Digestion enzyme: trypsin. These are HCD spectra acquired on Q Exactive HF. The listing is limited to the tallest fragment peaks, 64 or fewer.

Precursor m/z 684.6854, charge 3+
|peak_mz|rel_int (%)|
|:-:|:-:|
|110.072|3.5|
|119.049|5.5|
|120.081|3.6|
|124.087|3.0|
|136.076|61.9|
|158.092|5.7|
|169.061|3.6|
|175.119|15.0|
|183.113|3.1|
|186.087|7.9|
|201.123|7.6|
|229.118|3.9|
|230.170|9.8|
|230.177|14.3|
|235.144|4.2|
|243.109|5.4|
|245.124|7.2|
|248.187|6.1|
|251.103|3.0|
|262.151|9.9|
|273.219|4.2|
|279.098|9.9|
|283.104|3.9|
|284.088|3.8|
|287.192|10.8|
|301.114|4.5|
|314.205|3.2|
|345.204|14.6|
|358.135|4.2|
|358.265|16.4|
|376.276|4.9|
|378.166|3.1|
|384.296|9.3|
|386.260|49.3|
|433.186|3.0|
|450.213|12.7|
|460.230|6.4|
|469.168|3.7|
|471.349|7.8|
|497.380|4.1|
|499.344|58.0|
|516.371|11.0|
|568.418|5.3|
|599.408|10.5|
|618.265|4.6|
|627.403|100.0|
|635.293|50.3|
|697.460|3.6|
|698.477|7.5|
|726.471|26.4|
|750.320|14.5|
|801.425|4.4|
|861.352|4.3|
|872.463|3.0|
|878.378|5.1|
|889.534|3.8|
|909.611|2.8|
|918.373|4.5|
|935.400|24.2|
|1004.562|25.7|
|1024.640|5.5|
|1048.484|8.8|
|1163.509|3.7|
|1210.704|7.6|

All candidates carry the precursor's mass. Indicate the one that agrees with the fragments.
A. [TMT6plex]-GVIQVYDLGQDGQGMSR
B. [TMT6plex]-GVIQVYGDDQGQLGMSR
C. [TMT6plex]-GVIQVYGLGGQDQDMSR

A, i.e. [TMT6plex]-GVIQVYDLGQDGQGMSR.

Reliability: 99%
Peak annotations: imm(Y) (136.076), y1-NH3 (158.092), y1 (175.119), int. GQ (186.087), int. DL-CO (201.123), int. DL (229.118), intact tag (230.170), int. GQG (243.109), y2-NH3 (245.124), int. YD-CO (251.103), y2 (262.151), int. YD (279.098), b1 (287.192), int. GQD (301.114), int. GQDG (358.135), a2 (358.265), int. VYD (378.166), b2 (386.260), y4-NH3 (433.186), y4 (450.213), a3 (471.349), b3 (499.344), a4 (599.408), y6-NH3 (618.265), b4 (627.403), y6 (635.293), a5 (698.477), b5 (726.471), y7 (750.320), y8-NH3 (861.352), y8 (878.378), b6 (889.534), y9-NH3 (918.373), y9 (935.400), b7 (1004.562), y10 (1048.484), y11 (1163.509)